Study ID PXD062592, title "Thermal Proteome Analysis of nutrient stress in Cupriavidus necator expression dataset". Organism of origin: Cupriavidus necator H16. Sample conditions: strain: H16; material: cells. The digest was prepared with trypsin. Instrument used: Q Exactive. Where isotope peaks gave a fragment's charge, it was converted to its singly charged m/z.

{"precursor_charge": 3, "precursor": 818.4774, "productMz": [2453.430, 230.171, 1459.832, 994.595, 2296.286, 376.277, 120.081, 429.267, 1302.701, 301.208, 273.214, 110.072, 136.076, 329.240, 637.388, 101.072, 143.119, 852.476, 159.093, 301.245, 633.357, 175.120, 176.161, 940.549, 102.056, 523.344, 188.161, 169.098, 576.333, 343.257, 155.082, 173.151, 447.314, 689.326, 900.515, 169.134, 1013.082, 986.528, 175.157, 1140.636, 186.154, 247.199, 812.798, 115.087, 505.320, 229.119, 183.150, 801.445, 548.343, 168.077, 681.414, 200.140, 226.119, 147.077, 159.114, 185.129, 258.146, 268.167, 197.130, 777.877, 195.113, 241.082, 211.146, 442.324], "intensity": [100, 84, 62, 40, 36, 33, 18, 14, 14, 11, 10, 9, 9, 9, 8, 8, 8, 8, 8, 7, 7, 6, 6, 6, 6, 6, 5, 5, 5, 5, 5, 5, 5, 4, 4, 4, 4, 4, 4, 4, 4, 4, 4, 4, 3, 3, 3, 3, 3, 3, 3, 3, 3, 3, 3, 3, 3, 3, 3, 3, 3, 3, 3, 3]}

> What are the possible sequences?
[TMT6plex]-AQFGPAVSK[TMT6plex]DPFLNFK[TMT6plex] (prob. 0.99)

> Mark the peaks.
101.072 is Imm-Q | 120.081 is Imm-F | 226.119 is int(GPA) | 230.171 is tag ion | 258.146 is int(AVS) | 268.167 is int(PAV) | 273.214 is a1 | 301.208 is b1 | 376.277 is y1 | 429.267 is b2 | 523.344 is y2 | 548.343 is a3 | 576.333 is b3 | 633.357 is b4 | 637.388 is y3 | 801.445 is b6 | 812.798 is p-NH3³⁺ | 852.476 is b12²⁺ | 900.515 is b7 | 994.595 is y6 | 1013.082 is y14²⁺ | 1459.832 is b10 | 2453.430 is p

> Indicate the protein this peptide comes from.
Sulfur oxidation protein (SoxZ) (soxZ, Q0K5U5), residues 59 to 74.

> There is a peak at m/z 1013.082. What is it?
The ion y14²⁺ gives the peak at m/z 1013.082; it corresponds to the last 14 residues (FGPAVSKDPFLNFK), charge 2+.

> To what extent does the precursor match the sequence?
Since the calculated m/z is 818.4768, the error works out to +0.7 ppm.

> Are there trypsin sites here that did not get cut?
Missed cleavage count: 1; located after K9.